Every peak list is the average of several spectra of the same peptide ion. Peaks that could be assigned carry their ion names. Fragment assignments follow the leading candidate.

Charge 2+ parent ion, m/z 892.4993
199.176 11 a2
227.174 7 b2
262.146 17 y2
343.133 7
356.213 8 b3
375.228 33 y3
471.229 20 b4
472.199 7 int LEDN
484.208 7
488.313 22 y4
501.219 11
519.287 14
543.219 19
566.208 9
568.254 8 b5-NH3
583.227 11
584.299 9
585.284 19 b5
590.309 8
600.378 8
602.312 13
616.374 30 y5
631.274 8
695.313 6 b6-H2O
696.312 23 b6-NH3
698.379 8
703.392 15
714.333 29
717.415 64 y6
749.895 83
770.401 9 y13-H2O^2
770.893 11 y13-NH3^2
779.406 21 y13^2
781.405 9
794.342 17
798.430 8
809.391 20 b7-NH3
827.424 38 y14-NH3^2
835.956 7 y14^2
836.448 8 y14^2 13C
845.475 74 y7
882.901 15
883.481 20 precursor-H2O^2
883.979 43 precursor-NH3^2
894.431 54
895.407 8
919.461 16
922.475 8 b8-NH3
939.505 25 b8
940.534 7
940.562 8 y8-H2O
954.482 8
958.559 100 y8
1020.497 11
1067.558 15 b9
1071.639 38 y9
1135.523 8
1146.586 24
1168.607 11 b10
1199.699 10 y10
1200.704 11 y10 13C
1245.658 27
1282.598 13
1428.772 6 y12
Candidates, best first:
#1 LLEDNQILQTQLLSR | 99%
PTMs: none; Calculated monoisotopic mass: 1782.9840 Da; Intensity explained: 61%; Bond coverage: 13 of 14

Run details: The sample was taken from Zea mays. The experiment used CID for fragmentation.